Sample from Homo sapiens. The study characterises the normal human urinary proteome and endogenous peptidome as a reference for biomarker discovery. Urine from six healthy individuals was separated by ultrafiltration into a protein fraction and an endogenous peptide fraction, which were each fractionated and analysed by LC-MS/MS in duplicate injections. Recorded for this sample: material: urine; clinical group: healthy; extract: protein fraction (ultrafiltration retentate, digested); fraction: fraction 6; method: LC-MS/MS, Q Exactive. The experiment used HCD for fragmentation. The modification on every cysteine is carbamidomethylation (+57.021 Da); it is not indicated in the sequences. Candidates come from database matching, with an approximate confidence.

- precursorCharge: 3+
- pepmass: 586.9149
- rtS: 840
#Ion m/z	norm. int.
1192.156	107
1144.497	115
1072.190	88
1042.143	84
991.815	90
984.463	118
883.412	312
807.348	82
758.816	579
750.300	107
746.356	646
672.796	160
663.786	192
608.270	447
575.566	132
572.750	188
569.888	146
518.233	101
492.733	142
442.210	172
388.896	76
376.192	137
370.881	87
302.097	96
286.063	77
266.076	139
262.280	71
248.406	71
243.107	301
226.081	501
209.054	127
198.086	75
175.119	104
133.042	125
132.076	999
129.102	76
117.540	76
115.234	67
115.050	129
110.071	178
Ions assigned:
175.119	y_1
376.192	y_3
746.356	y_6
883.412	y_7
442.210	y_7^2
984.463	y_8
492.733	y_8^2
1144.497	y_9
572.750	y_9^2
608.270	y_10^2
672.796	y_11^2
758.816	y_13^2
243.107	b_2
663.786	y_11-18^2
750.300	y_13-17^2
226.081	b_2-17
302.097	int. GDE
110.071	Imm-H
133.042	Imm-C(cam)
Call: NQGDEACTHCPINSR [99%]
Modified residues: only the fixed ones
Molecular formula: C67H107N25O27S2
Share of listed intensity explained: 61%
Bonds covered: 9 of 14
Protein match: Ephrin type-B receptor 2 (EPHB2, P29323)
Protein positions: 280-294
Protein's organism: Homo sapiens